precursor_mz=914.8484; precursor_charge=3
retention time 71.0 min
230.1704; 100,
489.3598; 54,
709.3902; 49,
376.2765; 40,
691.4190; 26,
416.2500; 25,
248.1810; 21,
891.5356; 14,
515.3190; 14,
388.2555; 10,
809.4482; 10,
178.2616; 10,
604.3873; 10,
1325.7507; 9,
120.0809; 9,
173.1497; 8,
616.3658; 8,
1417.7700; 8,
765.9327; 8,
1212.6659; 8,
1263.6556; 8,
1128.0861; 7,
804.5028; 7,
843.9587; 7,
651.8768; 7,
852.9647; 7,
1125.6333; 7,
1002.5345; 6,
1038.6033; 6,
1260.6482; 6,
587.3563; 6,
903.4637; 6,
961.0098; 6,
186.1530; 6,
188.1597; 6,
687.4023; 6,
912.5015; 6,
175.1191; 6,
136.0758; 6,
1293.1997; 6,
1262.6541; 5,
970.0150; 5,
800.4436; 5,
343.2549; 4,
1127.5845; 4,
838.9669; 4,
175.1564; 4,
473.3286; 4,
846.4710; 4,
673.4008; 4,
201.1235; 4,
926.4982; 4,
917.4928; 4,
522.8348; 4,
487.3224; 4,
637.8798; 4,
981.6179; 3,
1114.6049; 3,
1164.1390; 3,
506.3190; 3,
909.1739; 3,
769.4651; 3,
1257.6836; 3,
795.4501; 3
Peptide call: [TMT6plex]-WVTAK[TMT6plex]EEDLSSFSISDLK[TMT6plex], probability 99%
Mods: a TMT 6/10/11-plex tag on the N-terminus, a TMT 6/10/11-plex tag on K5 and a TMT 6/10/11-plex tag on K18
Chemical formula: C116[13C]12H203N24[15N]3O38
Precursor mass error: +5.0 ppm
Share of listed intensity explained: 77%
Peak identities: 376.2765 (y1) | 489.3598 (y2) | 604.3873 (y3) | 691.4190 (y4) | 804.5028 (y5) | 891.5356 (y6) | 1038.6033 (y7) | 1125.6333 (y8) | 1212.6659 (y9) | 1325.7507 (y10) | 1114.6049 (y16++) | 1164.1390 (y17++) | 416.2500 (b1) | 515.3190 (b2) | 616.3658 (b3) | 687.4023 (b4) | 522.8348 (b5++) | 587.3563 (b6++) | 651.8768 (b7++) | 1417.7700 (b8) | 709.3902 (b8++) | 765.9327 (b9++) | 809.4482 (b10++) | 852.9647 (b11++) | 926.4982 (b12++) | 970.0150 (b13++) | 1127.5845 (b16++) | 800.4436 (b10-H2O++) | 843.9587 (b11-H2O++) | 917.4928 (b12-H2O++) | 961.0098 (b13-H2O++) | 388.2555 (a1) | 487.3224 (a2) | 909.1739 (precursor-NH3+++) | 201.1235 (int(VT)) | 120.0809 (imm F) | 230.1704 (tag ion) | 1128.0861 (b16++ iso1)

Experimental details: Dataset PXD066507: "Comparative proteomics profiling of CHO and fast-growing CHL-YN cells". Species sampled: Cricetulus griseus. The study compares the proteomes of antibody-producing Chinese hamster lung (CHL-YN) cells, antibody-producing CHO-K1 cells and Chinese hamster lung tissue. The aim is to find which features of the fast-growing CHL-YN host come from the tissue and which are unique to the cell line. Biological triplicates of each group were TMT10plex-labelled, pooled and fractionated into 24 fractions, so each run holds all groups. Sample details: tmt channels: CHO-K1-IgG cells, CHL-YN-IgG cells, lung tissue (triplicates); fraction: 12. The proteins were cleaved with trypsin. Run on Orbitrap Fusion Lumos, fragmented with HCD.